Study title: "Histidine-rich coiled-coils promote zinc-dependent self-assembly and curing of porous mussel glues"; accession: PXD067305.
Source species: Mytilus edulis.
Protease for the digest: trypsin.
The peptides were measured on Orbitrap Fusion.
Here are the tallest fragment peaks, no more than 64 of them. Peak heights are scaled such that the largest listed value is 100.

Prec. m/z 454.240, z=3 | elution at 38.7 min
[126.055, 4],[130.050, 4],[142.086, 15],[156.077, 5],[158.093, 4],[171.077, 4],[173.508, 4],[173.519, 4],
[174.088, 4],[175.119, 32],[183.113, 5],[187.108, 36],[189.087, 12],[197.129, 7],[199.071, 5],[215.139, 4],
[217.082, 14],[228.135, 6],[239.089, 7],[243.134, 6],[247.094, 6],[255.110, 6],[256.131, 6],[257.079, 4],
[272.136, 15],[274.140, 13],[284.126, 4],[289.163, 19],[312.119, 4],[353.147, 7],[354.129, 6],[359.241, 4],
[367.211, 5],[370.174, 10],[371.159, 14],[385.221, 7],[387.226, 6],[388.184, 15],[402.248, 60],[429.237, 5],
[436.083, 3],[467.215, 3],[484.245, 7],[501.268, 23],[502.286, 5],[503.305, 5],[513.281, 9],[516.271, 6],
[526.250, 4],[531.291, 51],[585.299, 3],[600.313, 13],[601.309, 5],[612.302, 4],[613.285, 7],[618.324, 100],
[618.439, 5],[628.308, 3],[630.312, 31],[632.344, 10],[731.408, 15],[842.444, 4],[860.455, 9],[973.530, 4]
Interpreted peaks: {"158.093": "y1-NH3", "174.088": "a2", "175.119": "y1", "189.087": "SE-CO internal", "199.071": "SE-H2O internal", "215.139": "IE-CO internal", "217.082": "SE internal", "228.135": "LN internal", "243.134": "IE internal", "256.131": "SK(cm)-H2O internal", "272.136": "y2-NH3", "274.140": "SK(cm) internal", "289.163": "y2", "370.174": "b3-H2O", "371.159": "b3-NH3", "385.221": "y3-NH3", "387.226": "SK(cm)I internal", "388.184": "b3", "402.248": "y3", "429.237": "K(cm)IE internal", "484.245": "b4-NH3", "501.268": "b4", "513.281": "y4-H2O", "516.271": "SK(cm)IE internal", "531.291": "y4", "600.313": "y5-H2O", "612.302": "b5-H2O", "613.285": "b5-NH3", "618.324": "y5", "630.312": "b5", "731.408": "y6", "842.444": "y7-H2O", "860.455": "y7", "973.530": "y8"}
Likeliest peptide: NSK(cm)IEISELNR - fair, 70%